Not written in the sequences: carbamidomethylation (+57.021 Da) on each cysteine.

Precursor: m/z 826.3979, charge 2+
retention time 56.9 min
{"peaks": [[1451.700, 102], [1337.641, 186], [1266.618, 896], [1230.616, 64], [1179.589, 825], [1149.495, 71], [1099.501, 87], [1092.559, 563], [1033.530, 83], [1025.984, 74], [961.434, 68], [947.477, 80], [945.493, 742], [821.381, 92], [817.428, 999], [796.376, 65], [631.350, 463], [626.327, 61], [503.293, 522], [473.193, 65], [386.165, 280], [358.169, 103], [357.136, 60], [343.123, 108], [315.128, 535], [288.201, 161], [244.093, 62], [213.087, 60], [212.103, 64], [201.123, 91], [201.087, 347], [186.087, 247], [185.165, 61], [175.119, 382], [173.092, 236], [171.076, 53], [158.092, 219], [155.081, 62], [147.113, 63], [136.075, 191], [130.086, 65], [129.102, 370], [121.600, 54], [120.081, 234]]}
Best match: AENASSFQWQSQLR
Estimated confidence: secure, 99%
Modifications: none | Molecular formula: C71H106N22O24 | Mass error: +3.8 ppm | Intensity explained: 81% | Bonds covered: 11 of 13 | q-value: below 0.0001 | Source protein: Dynein beta chain, ciliary (A0A7M7H569) | Location: 1853-1866 | Neutral mass: 1650.781 Da
Ions assigned:
- y1, 175.119
- y2, 288.201
- y4, 503.293
- y5, 631.350
- y6, 817.428
- y7, 945.493
- y8, 1092.559
- y9, 1179.589
- y10, 1266.618
- y11, 1337.641
- y12, 1451.700
- b2, 201.087
- b3, 315.128
- b4, 386.165
- b5, 473.193
- b10, 1149.495
- y1-NH3, 158.092
- a2, 173.092
- a4, 358.169
- internal-NA, 186.087
- internal-EN, 244.093
- immonium F, 120.081

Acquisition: The sample under study is from Nasonia vitripennis. Digest: trypsin. Tandem mass spectra were obtained on Q Exactive HF.